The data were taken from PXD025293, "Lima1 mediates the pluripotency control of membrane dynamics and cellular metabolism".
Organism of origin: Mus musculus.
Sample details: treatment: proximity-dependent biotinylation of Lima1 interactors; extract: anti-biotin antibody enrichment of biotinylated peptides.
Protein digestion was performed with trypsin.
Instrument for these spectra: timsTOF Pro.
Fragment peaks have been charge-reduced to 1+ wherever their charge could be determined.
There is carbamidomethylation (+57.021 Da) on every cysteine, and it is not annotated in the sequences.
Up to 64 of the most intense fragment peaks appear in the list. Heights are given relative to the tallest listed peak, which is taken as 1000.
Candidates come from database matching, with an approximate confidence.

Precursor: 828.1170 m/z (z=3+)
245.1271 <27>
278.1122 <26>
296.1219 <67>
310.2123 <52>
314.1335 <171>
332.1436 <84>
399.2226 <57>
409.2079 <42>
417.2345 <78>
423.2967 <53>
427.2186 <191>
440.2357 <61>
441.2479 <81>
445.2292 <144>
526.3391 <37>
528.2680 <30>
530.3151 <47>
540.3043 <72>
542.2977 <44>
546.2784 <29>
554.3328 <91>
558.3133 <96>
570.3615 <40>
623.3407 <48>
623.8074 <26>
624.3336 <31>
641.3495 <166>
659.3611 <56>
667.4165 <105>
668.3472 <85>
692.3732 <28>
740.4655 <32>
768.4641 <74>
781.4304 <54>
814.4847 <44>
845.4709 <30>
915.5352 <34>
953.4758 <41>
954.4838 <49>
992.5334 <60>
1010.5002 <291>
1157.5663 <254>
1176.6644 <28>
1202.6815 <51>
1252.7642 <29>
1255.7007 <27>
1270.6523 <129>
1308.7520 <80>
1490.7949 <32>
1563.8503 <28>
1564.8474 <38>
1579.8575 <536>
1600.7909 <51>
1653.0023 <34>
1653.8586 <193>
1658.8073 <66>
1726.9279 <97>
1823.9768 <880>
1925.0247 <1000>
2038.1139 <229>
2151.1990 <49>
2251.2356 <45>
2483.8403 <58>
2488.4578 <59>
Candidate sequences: {"ETTLITPFPVLLFGGDIEVQHR": "99%"}
Precursor mass error: +1.0 ppm; Explained intensity: 77%; Source protein: ATP-dependent RNA helicase DHX29 (Dhx29, Q6PGC1); Residues: 1282-1303; Observed mass: 2481.329 Da; Order taken from the database: E1-T3, P9-V10, G15-D16, E18-V19, Q20-R22
Matched peaks: {"440.2357": "y3 +QHR", "668.3472": "y5 +EV", "781.4304": "y6 +I", "953.4758": "y8 +GD", "1010.5002": "y9 +G", "1157.5663": "y10 +F", "1270.6523": "y11 +L", "692.3732": "y12^2+ +L", "1579.8575": "y14 +PV", "1726.9279": "y15 +F", "1823.9768": "y16 +P", "1925.0247": "y17 +T", "2038.1139": "y18 +I", "2151.1990": "y19 +L", "332.1436": "b3 +ETT", "445.2292": "b4 +L", "558.3133": "b5 +I", "659.3611": "b6 +T", "314.1335": "b3-H2O", "427.2186": "b4-H2O", "540.3043": "b5-H2O", "641.3495": "b6-H2O", "417.2345": "a4", "530.3151": "a5", "245.1271": "int PF", "310.2123": "int PVL", "423.2967": "int PVLL", "441.2479": "int PFPV", "554.3328": "int PFPVL", "570.3615": "int PVLLF", "667.4165": "int PFPVLL"}